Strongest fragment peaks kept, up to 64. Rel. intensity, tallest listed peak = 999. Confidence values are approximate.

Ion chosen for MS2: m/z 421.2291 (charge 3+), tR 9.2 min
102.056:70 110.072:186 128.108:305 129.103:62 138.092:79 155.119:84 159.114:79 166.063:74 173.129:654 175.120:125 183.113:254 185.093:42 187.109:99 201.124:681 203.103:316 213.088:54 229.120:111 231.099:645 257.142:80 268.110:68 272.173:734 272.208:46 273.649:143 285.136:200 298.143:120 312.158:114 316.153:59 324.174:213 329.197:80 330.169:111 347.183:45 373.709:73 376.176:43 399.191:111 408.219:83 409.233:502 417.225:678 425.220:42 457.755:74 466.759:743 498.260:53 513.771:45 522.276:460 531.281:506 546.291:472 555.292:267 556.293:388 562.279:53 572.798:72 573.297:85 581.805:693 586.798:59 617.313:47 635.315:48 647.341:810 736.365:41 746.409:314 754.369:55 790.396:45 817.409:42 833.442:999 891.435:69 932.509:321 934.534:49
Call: VTEVSVTHHPR (99%)
Formula: C54H88N18O17
Intensity explained: 82%
Bonds covered: 10 of 10
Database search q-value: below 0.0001
Protein: Glycosyltransferase (C3Y92_01735, A0A4P6HXP2)
Residues: 190-200
Order not fixed by the main ion series: none
Fragment assignments: 102.06 [E immonium], 110.07 [H immonium], 159.11 [VS-CO internal], 173.13 [a2], 175.12 [y1], 183.11 [b2-H2O], 187.11 [VS internal], 201.12 [b2], 203.10 [TE-CO internal], 213.09 [TE-H2O internal], 229.12 [EV internal], 231.10 [TE internal], 272.17 [y2], 273.65 [y4^2], 298.14 [EVS-H2O internal], 312.16 [b3-H2O], 316.15 [EVS internal], 324.17 [y5^2], 330.17 [b3], 373.71 [y6^2], 376.18 [THH internal], 408.22 [y7-H2O^2], 409.23 [y3], 417.23 [y7^2], 457.76 [y8-H2O^2], 466.76 [y8^2], 498.26 [b5-H2O], 522.28 [y9-H2O^2], 531.28 [y9^2], 546.29 [y4], 572.80 [y10-H2O^2], 573.30 [y10-NH3^2], 581.81 [y10^2], 647.34 [y5], 746.41 [y6], 833.44 [y7], 932.51 [y8]

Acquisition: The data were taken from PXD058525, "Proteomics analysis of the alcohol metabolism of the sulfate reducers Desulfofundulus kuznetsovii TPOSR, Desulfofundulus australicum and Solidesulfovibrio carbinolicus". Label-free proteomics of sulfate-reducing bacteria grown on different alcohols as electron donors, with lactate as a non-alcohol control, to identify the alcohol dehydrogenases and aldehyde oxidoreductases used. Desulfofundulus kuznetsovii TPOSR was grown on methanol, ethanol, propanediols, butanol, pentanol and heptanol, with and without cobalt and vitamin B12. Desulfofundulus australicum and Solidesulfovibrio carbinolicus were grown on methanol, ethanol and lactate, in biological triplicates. Sample details: material: cells; genotype: wild type; treatment: electron donor: methanol; dose: 20 mM; medium: sulfate basal medium with cobalt and vitamin B12; time: mid-exponential phase. Enzyme used for proteolysis: trypsin. The peptide ions were fragmented by HCD; the mass spectrometer was Orbitrap Exploris 480.